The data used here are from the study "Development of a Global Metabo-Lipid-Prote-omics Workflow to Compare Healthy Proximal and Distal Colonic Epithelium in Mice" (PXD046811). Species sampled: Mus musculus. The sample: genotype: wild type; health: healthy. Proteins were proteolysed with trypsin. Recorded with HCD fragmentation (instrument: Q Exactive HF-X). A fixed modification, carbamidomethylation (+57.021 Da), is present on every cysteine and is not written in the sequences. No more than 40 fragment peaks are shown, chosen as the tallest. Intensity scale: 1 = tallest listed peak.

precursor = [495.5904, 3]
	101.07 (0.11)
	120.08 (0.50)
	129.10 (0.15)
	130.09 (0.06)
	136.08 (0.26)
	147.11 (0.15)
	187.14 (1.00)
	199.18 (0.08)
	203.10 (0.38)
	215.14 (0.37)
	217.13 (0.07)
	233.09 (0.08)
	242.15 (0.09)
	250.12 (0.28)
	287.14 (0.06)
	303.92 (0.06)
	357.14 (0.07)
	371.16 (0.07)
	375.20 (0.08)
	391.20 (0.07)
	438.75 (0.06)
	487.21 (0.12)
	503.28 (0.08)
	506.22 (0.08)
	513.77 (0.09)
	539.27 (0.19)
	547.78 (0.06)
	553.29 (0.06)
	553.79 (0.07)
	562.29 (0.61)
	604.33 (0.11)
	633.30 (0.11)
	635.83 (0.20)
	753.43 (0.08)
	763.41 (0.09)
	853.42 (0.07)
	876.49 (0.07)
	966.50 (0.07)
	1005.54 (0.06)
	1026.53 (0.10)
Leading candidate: NYLQLLDRHEPS
ID confidence: fair
Observed mass: 1483.749 Da
Ion assignments:
- y2, 203.10
- y7, 853.42
- y8, 966.50
- y9++, 547.78
- y10++, 604.33
- b3, 391.20
- y9-NH3++, 539.27
- a2, 250.12
- imm(Q), 101.07
- imm(Y), 136.08